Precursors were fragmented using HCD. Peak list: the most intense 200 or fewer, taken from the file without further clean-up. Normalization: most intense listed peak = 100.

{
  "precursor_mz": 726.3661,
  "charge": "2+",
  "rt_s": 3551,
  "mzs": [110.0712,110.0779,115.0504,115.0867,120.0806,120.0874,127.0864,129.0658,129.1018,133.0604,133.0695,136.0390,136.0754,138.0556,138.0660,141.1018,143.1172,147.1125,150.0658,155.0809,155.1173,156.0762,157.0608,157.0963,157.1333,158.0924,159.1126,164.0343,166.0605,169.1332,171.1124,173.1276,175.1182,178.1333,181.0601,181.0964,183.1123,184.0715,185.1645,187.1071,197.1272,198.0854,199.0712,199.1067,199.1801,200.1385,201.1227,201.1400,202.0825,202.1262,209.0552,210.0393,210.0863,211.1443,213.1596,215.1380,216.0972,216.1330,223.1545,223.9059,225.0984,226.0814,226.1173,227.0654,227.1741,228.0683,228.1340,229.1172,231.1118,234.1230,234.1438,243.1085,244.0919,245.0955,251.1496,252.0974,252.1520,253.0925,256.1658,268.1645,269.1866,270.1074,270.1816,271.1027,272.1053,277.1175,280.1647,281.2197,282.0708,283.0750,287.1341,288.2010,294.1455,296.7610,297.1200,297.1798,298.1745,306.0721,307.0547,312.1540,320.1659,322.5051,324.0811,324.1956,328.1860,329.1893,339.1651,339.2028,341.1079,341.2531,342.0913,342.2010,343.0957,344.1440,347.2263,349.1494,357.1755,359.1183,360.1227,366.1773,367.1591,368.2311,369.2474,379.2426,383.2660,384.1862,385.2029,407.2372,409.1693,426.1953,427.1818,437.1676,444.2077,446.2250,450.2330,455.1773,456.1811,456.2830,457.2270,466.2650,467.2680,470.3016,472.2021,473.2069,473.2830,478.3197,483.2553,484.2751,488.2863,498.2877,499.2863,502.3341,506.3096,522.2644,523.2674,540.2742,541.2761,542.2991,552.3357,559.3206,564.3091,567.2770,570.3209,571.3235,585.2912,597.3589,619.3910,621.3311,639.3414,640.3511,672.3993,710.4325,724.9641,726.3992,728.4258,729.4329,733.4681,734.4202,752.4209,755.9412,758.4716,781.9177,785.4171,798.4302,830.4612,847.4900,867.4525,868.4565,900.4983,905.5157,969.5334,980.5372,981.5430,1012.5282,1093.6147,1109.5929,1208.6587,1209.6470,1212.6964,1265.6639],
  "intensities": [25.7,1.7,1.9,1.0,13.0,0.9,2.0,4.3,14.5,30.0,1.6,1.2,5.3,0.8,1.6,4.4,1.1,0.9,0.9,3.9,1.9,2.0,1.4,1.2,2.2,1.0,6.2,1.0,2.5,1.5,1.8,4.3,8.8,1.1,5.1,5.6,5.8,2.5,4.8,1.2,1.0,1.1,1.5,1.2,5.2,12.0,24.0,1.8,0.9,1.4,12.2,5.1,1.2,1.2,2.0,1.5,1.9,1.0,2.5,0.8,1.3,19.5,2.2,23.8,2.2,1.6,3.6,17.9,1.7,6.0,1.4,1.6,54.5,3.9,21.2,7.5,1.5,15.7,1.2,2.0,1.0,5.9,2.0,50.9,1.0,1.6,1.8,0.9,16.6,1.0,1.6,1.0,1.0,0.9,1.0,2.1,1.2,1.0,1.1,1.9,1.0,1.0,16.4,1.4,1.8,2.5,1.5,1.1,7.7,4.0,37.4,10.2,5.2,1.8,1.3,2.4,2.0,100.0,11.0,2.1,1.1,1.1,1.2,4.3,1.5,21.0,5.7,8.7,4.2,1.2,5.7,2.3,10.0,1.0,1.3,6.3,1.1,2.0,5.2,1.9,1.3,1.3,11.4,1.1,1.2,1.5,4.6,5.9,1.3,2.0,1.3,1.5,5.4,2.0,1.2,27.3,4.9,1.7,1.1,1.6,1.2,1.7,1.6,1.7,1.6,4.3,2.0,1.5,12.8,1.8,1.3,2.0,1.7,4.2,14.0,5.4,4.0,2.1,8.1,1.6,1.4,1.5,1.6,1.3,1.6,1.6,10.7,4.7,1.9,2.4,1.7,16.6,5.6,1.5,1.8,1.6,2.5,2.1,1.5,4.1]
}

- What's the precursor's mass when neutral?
  1450.718 Da, the result of (m/z minus 1.00728) times 2.

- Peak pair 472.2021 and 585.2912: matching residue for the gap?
  With a residue mass of 113.0841, leucine or isoleucine (L/I) matches the gap of 113.0891.

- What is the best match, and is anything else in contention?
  {"DQDILDLVGVLHD": "highly likely"}

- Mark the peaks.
  * 271.10 = y_2
* 384.19 = y_3
* 483.26 = y_4
* 540.27 = y_5
* 639.34 = y_6
* 752.42 = y_7
* 867.45 = y_8
* 980.54 = y_9
* 1093.61 = y_10
* 244.09 = b_2
* 359.12 = b_3
* 472.20 = b_4
* 585.29 = b_5
* 253.09 = y_2-18
* 366.18 = y_3-18
* 522.26 = y_5-18
* 621.33 = y_6-18
* 734.42 = y_7-18
* 226.08 = b_2-18
* 227.07 = b_2-17
* 341.11 = b_3-18
* 342.09 = b_3-17
* 455.18 = b_4-17
* 567.28 = b_5-18
* 216.10 = a_2
* 444.21 = a_4
* 129.10 = internal-VG-28
* 157.10 = internal-VG
* 185.16 = internal-LV-28
* 199.18 = internal-IL-28
* 201.12 = internal-DI-28
* 213.16 = internal-LV
* 223.15 = internal-LH-28
* 227.17 = internal-IL
* 229.12 = internal-DI
* 251.15 = internal-LH
* 256.17 = internal-VGV
* 270.18 = internal-LVG
* 328.19 = internal-DLV
* 342.20 = internal-DIL
* 357.18 = internal-QDI
* 369.25 = internal-LVGV
* 407.24 = internal-GVLH
* 457.23 = internal-DILD
* 110.07 = H immonium
* 202.13 = internal-DI-28 13C
* 228.07 = b_2-17 13C
* 245.10 = b_2 13C
* 252.15 = internal-LH 13C
* 272.11 = y_2 13C
* 343.10 = b_3-17 13C
* 360.12 = b_3 13C
* 456.18 = b_4-17 13C
* 473.21 = b_4 13C
* 523.27 = y_5-18 13C
* 541.28 = y_5 13C
* 868.46 = y_8 13C
* 981.54 = y_9 13C